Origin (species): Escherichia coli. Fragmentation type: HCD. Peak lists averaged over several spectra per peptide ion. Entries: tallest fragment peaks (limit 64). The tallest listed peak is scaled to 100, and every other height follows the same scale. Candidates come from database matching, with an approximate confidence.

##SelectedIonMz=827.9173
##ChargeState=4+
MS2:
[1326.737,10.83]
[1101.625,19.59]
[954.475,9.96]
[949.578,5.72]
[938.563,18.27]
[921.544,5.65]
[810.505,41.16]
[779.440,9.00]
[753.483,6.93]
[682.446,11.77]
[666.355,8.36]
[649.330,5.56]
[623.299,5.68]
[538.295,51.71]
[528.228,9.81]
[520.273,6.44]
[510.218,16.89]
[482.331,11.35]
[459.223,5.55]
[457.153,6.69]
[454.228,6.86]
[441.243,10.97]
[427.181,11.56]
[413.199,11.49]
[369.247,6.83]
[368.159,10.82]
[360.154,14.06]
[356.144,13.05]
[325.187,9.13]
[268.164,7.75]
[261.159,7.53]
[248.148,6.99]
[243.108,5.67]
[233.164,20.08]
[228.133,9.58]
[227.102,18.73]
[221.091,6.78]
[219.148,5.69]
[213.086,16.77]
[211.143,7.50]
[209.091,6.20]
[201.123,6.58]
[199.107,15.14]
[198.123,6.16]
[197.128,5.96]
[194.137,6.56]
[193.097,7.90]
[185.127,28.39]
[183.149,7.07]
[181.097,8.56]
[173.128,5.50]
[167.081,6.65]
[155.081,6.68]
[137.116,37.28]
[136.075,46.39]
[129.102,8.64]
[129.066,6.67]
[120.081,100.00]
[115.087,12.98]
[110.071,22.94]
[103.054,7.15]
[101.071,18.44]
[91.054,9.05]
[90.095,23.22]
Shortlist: {"FLDEK(deam)GQQPNPDF(deam)VLNFPQYQGASILLAR(cit)": "possible, 45%", "other": "possible, 55%"}
Fragment matches:
261.159 → b2
538.295 → y10-NH3++
233.164 → a2
101.071 → immonium Q
120.081 → immonium F
136.075 → immonium Y